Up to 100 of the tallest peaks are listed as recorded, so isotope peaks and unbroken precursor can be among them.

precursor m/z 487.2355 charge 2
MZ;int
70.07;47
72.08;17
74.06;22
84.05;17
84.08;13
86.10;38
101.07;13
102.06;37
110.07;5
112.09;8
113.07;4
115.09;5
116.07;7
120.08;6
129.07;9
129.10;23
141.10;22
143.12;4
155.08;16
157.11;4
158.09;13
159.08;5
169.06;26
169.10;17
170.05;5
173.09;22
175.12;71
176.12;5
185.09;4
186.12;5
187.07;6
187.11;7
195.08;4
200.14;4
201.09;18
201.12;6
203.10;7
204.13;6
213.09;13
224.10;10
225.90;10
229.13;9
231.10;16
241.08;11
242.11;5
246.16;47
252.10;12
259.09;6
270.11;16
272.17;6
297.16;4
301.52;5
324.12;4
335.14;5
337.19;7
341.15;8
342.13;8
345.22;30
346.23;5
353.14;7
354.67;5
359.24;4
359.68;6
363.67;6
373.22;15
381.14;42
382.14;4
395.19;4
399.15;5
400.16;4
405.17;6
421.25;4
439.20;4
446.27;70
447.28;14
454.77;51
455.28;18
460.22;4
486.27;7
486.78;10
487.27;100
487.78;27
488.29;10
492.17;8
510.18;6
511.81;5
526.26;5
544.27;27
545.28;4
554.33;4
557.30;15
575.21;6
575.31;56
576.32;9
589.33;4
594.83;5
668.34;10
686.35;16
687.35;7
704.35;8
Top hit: (pyro)-QGTEETVAR 0.99
Elemental formula: C39H64N12O17
Theoretical neutral mass: 972.4512 Da
Intensity explained: 43%
Cleavages seen: 7 of 8
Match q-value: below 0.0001
From protein: Insulinase family protein (OGH68_27900, A0ABY6IIH3)
Position in protein: 176-184
Organism: Streptomyces peucetius
Stretches of unproven order: Q1-G2
Fragment ions: y1 at 175.12, y2 at 246.16, y3 at 345.22, y4 at 446.27, y5 at 575.31, y6 at 704.35, b2 at 169.06, b3 at 270.11, b4 at 399.15, y1-H2O at 157.11, y1-NH3 at 158.09, y2-NH3 at 229.13, y5-H2O at 557.30, y6-H2O at 686.35, b3-H2O at 252.10, b4-H2O at 381.14, b5-H2O at 510.18, a1 at 84.05, a3 at 242.11, imm(V) at 72.08, imm(T) at 74.06, imm(Q) at 101.07, imm(E) at 102.06, imm(R-NH3) at 112.09, y1 isotope at 176.12, y3 isotope at 346.23, b4-H2O isotope at 382.14, y4 isotope at 447.28, y5 isotope at 576.32, y6-H2O isotope at 687.35

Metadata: Organism of origin: Streptomyces peucetius subsp. caesius. Peptides were generated by digestion with trypsin. Note that the data were acquired on Q Exactive HF with HCD fragmentation.